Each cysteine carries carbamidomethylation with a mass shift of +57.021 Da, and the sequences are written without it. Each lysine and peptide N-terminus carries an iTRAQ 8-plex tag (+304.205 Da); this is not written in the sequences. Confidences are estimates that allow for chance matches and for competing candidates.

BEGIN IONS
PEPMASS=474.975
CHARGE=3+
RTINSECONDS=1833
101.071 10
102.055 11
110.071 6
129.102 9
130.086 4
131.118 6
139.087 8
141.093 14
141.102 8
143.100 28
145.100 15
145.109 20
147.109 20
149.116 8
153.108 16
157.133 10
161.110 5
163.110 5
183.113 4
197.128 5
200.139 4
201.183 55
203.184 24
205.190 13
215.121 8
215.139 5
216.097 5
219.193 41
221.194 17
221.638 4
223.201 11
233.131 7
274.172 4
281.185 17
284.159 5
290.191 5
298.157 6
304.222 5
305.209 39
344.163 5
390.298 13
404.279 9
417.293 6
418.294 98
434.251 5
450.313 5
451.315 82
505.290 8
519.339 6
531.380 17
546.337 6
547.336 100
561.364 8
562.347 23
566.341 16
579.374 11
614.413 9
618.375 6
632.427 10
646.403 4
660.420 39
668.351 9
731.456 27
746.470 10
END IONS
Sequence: IEIALQK, probability 99%
Modifications: only the fixed ones; Share of listed intensity explained: 48%; Protein's organism: Microcystis aeruginosa
Identified fragments:
* 101.071 = immonium Q
* 102.055 = immonium E
* 290.191 = y2^2
* 305.209 = intact tag
* 390.298 = a1
* 418.294 = b1
* 451.315 = y1
* 519.339 = a2
* 547.336 = b2
* 561.364 = y2-18
* 562.347 = y2-17
* 579.374 = y2
* 632.427 = a3
* 660.420 = b3
* 731.456 = b4
* 746.470 = y4-17

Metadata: Organism(s): Microcystis aeruginosa. The study asks how phosphorus limitation changes the proteome of the bloom-forming cyanobacterium Microcystis aeruginosa FACHB-905 and its microcystin production. Cultures were grown for 7 days at 5.4, 0.054 or 0 mg/L phosphorus, and biological replicates were combined in one 8-plex iTRAQ experiment. The runs are the 15 SCX fractions of that single labelled mixture. Cells ground in liquid nitrogen, TCA/acetone precipitation, SDT lysis, FASP trypsin digestion, 8-plex iTRAQ labelling, pooled, SCX fractionation into 15 fractions, C18 nanoLC-MS/MS (60 min) on Q Exactive, positive mode, top-10 HCD. Sample conditions: strain: FACHB-905; material: cells; medium: BG-11 with varied phosphorus; time: 7 days; mixed conditions: phosphorus 5.4 mg/L (2 replicates), 0.054 mg/L (3 replicates), 0 mg/L (3 replicates); fraction: SCX fraction 7. Cleaved with trypsin. Precursors were fragmented using HCD; instrument: Q Exactive HF.